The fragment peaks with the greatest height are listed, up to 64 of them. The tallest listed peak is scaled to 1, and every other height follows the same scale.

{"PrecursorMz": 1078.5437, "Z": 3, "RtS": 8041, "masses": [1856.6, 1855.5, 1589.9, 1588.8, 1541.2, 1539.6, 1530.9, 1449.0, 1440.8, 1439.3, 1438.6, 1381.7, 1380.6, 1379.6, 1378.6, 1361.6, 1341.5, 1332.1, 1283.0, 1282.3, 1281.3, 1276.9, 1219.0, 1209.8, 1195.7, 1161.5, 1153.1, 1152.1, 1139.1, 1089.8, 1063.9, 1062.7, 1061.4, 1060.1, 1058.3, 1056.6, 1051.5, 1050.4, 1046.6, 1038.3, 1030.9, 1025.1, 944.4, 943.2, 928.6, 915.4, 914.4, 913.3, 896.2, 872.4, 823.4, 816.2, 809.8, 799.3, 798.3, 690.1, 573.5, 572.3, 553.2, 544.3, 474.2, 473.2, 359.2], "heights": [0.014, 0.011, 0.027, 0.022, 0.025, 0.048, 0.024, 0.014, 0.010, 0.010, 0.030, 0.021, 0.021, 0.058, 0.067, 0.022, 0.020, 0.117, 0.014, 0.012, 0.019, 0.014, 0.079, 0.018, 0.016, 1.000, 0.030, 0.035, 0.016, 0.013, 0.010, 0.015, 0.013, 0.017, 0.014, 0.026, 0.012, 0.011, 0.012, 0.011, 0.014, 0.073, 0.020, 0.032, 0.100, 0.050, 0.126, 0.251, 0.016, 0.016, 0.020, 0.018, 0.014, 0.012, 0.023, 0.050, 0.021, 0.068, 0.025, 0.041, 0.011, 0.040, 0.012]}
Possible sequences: {"[TMT6plex]-ENVPEN[Deamidated]SRPATGYPLPPQIFNESQYR": "98%"}
Modifications: a TMT 6/10/11-plex tag on the N-terminus and deamidation on N6
Theoretical neutral mass: 3232.5992 Da
Precursor error: +3.1 ppm
Explained intensity: 73%
Backbone bonds with an ion: 10 of 25
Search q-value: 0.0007
From protein: Adapter SH3BGRL (SH3BGRL, O75368)
Location: 51-76
Precursor neutral mass: 3232.609 Da
Order taken from the database: P4-E5, S7-Y13, P14-L15, P16-Q18, F20-E22, S23-R26
Annotated peaks:
553.2  y4
943.2  y7
1056.6  y8
1378.6  y11
690.1  y11(2+)
1588.8  y13
1161.5  y20(2+)
1438.6  y25(2+)
473.2  b2
572.3  b3
798.3  b5
913.3  b6
823.4  b13(2+)
928.6  b15(2+)
1361.6  y11-NH3
1152.1  y20-H2O(2+)
544.3  a3
1332.1  y23(2+) or b22-H2O(2+)
474.2  b2 isotope
573.5  b3 isotope
799.3  b5 isotope
914.4  b6 isotope
944.4  y7 isotope
1379.6  y11 isotope

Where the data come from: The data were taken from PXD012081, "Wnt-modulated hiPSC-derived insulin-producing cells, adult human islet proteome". Biological source: Homo sapiens. Conditions of this sample: run type: fraction series; material: hiPSC-derived pancreatic endocrine cells and adult pancreatic islets (mixed in TMT pool); extract: basic pH reversed-phase peptide fraction. Protease: trypsin. Which instrument and fragmentation? Orbitrap Fusion and CID. Fragments were measured at unit resolution, so match them within 0.5 m/z.